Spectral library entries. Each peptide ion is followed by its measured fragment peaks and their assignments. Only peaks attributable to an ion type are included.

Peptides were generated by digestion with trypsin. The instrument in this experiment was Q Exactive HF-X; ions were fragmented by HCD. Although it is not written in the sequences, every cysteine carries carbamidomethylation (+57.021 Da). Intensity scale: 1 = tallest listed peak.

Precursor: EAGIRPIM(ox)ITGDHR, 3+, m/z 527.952
102.0566/0.10 [a1];
104.0546/0.09 [imm M];
110.0732/0.05 [imm H];
173.0944/0.22 [a2];
175.1215/0.18 [y1];
183.0792/0.13 [b2-H2O];
183.1516/0.13 [int. PI-CO];
201.0903/0.06 [b2];
211.1472/0.09 [int. PI];
215.1422/0.05 [int. IT];
293.1444/0.11 [y5^2+];
312.1821/1.00 [y2];
353.1858/0.06 [b4-H2O];
358.1830/0.05 [int. PIM(ox)];
360.2180/0.06 [b7-H2O^2+];
433.7402/0.07 [b8-H2O^2+];
484.2326/0.30 [y4];
509.2909/0.21 [b5-H2O];
514.2885/0.09 [int. RPIM(ox)];
540.8047/0.07 [b10-H2O^2+];
585.2815/0.44 [y5];
606.3307/0.08 [y10^2+];
659.3840/0.15 [y12-CH4SO^2+];
691.3775/0.22 [y12^2+];
698.3668/0.20 [y6];
719.4294/0.33 [b7-H2O];
866.4678/0.19 [b8-H2O]
P(correct): 99%